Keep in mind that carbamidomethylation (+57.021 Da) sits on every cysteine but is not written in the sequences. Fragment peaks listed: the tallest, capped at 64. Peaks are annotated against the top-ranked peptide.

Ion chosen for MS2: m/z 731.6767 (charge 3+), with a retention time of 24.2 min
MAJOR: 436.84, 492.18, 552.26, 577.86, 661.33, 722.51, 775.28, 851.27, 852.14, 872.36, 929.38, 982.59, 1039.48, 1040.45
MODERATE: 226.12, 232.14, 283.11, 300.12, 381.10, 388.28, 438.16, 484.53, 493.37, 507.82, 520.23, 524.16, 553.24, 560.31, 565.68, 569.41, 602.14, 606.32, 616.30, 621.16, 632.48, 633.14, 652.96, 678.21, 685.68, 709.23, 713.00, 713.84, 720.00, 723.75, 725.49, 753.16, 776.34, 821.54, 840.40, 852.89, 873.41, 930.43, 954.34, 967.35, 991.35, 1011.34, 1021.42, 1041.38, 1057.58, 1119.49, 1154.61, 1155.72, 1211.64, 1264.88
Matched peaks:
y4 492.18
y5 621.16
y6 678.21
y7 775.28
y7++ 388.28
y8 872.36
y8++ 436.84
y9 929.38
y10 1057.58
y11 1154.61
y11++ 577.86
y12 1211.64
y12++ 606.32
y16++ 821.54
b6 552.26
b8 722.51
b10 982.59
b11 1039.48
b11++ 520.23
b11-H2O 1021.42
b12-NH3 1119.49
a3 283.11
a10 954.34
b14++ or y6-NH3 661.33
b9 or b18++ 851.27
y4 13C 493.37
b6 13C 553.24
y7 13C 776.34
y8 13C 873.41
y9 13C 930.43
b11 13C 1040.45
y11 13C 1155.72
Rank 1: RGPP[Oxidation]GAP[Oxidation]GEMGPQGPPGEP[Oxidation]GFR (prob. 0.65)

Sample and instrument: Sample species: Homo sapiens. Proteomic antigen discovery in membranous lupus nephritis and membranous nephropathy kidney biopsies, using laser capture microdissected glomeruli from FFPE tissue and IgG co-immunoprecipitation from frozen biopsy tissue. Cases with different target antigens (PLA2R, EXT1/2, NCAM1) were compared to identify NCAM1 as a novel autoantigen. The digesting enzyme was trypsin. MS instrument: Orbitrap Fusion Lumos. Low-resolution MS/MS; allow 0.5 m/z on fragment masses.